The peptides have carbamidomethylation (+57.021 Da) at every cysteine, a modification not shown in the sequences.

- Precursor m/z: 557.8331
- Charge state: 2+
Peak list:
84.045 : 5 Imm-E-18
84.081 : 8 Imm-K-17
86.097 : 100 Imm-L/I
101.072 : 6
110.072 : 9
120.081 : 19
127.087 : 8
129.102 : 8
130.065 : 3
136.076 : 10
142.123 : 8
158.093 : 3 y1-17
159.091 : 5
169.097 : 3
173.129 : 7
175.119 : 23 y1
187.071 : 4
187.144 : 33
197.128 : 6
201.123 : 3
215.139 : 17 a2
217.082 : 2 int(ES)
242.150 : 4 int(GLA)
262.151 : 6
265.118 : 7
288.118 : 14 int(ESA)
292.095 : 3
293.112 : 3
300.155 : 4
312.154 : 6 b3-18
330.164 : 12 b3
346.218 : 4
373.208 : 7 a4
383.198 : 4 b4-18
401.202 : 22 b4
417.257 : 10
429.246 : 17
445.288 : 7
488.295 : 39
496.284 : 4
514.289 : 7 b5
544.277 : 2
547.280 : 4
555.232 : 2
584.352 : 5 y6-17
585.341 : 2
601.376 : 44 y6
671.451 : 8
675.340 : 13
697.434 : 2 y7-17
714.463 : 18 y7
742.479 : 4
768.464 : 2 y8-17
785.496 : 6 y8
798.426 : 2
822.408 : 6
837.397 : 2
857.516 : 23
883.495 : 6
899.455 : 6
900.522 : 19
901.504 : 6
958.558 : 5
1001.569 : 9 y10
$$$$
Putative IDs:
1. IESALKGGLAR [98%]
Precursor error: +0.9 ppm | Share of listed intensity explained: 48% | Cleavages seen: 5 of 10 | Measured neutral mass: 1113.652 Da

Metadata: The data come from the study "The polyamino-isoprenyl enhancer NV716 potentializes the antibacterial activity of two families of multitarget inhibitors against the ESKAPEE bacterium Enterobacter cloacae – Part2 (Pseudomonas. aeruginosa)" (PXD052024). Material from Pseudomonas aeruginosa BWHPSA046 was analysed. Experimental condition: strain: PAO1; material: total cell lysate; extract: streptavidin enrichment of desthiobiotin-clicked proteins. Digestion protease: trypsin. Data acquired on Q Exactive Plus. The software merged each recognised isotope cluster into one peak at charge 1.